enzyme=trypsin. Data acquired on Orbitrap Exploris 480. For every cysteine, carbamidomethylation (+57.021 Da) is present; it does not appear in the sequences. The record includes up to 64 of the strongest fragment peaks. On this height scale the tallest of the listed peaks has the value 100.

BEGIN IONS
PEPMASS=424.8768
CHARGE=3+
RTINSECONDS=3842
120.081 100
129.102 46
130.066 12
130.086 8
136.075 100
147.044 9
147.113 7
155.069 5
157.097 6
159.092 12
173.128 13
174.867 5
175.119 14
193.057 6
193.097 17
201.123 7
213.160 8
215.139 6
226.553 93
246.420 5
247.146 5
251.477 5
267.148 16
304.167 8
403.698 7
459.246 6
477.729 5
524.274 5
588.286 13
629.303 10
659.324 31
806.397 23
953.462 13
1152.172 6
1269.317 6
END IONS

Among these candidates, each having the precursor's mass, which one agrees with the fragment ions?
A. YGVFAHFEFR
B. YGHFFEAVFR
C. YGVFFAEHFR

Candidate C. The b and y ions that match come to 4 for A, 1 for B and 7 for C.

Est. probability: 99%
Ions assigned: imm Y (136.075), imm F (120.081), internal GV-CO (129.102), y5+ (659.324), y6+ (806.397), a2+ (193.097), y1+ (175.119), y7+ (953.462), y4+ (588.286), internal GVF (304.167), y6++ (403.698), y3+ (459.246), internal GV (157.097), internal VF (247.146)